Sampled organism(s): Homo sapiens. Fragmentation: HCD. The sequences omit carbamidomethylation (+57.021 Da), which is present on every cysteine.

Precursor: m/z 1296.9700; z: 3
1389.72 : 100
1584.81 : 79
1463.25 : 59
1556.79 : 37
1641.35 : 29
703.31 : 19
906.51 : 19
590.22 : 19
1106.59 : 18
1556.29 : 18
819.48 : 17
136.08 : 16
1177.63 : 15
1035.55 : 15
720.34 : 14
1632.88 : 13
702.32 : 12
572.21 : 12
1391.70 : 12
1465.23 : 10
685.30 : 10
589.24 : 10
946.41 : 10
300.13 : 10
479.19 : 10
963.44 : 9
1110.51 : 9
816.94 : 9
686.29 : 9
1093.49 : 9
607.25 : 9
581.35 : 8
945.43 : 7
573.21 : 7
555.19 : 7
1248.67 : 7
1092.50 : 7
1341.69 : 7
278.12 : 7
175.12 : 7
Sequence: GSYNGQIGWFPSNYVLEEVDEAAAESPSFLSLRKGA
Match probability: 60%
Could also be: none close
Explained peaks: 136.08 = Imm-Y, 300.13 = int NGQ, 479.19 = b5, 589.24 = b6-H2O, 590.22 = b6-NH3, 607.25 = b6, 702.32 = b7-H2O, 703.31 = b7-NH3, 720.34 = b7, 945.43 = b9-H2O, 946.41 = b9-NH3, 963.44 = b9, 1092.50 = b10-H2O, 1093.49 = b10-NH3, 1110.51 = b10, 1341.69 = y25++, 1556.79 = y28++